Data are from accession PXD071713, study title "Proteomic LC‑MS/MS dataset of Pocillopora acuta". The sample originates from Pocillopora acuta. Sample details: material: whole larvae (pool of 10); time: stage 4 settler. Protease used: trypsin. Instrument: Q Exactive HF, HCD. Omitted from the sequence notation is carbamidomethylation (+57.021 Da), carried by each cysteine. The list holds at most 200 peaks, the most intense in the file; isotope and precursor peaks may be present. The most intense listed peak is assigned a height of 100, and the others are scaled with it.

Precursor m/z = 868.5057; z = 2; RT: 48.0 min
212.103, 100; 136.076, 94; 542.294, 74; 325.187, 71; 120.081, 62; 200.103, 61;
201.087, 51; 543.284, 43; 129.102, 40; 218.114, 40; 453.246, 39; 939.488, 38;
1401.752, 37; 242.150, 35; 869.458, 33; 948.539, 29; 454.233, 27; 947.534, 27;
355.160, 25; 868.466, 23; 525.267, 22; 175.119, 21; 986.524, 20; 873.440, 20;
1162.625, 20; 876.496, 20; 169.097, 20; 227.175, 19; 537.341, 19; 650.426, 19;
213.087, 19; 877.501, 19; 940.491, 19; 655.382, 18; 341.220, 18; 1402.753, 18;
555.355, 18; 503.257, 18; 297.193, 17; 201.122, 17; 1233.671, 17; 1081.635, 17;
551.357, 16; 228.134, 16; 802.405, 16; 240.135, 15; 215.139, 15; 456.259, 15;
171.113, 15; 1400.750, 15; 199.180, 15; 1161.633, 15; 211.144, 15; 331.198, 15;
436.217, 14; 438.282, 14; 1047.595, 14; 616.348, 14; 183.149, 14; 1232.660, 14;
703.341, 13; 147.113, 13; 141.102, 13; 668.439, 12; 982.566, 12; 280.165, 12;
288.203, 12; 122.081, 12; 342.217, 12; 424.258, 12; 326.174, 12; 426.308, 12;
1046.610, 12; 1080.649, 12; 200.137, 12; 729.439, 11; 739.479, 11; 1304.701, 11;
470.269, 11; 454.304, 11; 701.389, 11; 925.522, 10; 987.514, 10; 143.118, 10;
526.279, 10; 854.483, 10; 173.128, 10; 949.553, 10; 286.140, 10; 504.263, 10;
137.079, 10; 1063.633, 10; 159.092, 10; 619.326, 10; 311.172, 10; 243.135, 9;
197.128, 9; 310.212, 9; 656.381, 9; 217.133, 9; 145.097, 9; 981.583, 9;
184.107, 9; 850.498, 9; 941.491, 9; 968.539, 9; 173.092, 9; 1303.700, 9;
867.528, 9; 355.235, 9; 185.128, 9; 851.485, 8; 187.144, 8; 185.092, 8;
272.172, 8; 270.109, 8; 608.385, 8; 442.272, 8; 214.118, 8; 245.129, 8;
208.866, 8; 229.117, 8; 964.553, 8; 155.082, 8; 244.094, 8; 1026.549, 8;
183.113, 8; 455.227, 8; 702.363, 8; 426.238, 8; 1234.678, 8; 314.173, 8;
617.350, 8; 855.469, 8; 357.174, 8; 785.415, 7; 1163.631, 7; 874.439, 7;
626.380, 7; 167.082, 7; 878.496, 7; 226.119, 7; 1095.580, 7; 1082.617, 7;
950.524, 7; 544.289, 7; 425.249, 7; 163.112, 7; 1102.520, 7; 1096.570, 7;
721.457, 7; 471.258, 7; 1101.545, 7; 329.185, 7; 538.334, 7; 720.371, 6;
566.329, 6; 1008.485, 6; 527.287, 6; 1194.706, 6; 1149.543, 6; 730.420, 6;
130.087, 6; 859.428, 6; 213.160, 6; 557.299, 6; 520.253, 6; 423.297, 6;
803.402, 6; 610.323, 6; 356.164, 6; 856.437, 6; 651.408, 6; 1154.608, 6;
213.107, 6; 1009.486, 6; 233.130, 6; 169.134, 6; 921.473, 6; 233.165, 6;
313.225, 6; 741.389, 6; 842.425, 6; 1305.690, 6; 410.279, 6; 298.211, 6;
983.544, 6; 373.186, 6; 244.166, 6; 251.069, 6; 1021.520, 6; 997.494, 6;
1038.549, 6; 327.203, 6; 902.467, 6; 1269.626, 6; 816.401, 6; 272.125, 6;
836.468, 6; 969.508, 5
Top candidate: LLAGVTIAQ[+0.9840]GGVLPNIQA 0.70; or LLAGVTIAQGGVLPNIQA via the M+1 peak 0.30
Observed mass: 1734.997 Da
Marked peaks (best match): a2 199.180; y2-H2O 200.103; y2-NH3 201.087; int. GGV 214.118; y2 218.114; b2 227.175; int. AGV 228.134; int. LAG 242.150; int. Q[+0.9840]GG 244.094; b3 298.211; int. VLP 310.212; y3-NH3 314.173; int. LPN 325.187; int. GGVL 327.203; int. AGVT 329.185; y3 331.198; int. LAGV 341.220; b4 355.235; int. VLPN 424.258; a5 426.308; int. PNIQ 453.246; b5 454.304; y5-NH3 525.267; b6-H2O 537.341; y5 542.294; b6 555.355; b7-H2O 650.426; y6 655.382; y6 M+1 656.381; b7 668.439; b8-H2O 721.457; b8 739.479; b9-H2O 850.498; b9-NH3 851.485; b10 925.522; b11-H2O 964.553; b11 982.566; b12-H2O 1063.633; b12 1081.635; b13 1194.706